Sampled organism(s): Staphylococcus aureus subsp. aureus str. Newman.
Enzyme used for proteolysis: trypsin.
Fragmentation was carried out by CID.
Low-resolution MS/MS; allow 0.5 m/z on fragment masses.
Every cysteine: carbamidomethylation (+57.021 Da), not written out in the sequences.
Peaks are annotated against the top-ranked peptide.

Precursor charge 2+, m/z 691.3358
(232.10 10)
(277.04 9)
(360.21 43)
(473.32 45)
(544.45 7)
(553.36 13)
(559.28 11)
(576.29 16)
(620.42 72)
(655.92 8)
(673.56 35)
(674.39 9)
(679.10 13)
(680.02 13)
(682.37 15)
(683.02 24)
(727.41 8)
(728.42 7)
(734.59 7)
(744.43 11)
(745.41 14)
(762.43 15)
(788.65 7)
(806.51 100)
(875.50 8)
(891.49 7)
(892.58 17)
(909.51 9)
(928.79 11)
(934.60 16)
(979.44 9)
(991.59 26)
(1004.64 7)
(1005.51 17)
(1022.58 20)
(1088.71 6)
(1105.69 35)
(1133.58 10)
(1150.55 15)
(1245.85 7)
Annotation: [(232.10, "y2"), (277.04, "b2"), (360.21, "y3"), (473.32, "y4"), (553.36, "y9²⁺"), (559.28, "b5-NH3"), (576.29, "b5"), (620.42, "y5"), (682.37, "p-H2O²⁺"), (744.43, "b6-H2O"), (745.41, "b6-NH3"), (762.43, "b6"), (806.51, "y6"), (891.49, "b7-H2O"), (909.51, "b7"), (934.60, "y7"), (991.59, "y8"), (1004.64, "b8-H2O"), (1005.51, "b8-NH3"), (1022.58, "b8"), (1088.71, "y9-NH3"), (1105.69, "y9"), (1133.58, "b9-NH3"), (1150.55, "b9")]
Putative peptide: FENGQWFIQGR
How sure: near certain
Mods: none
Molecular formula: C64H88N18O17
Intensity explained: 74%
Bond coverage: 8 of 10
Protein: D-alanine--D-alanyl carrier protein ligase (dltA, A6QFE3)
Order not shown by the fragments: F1-E2, G10-R11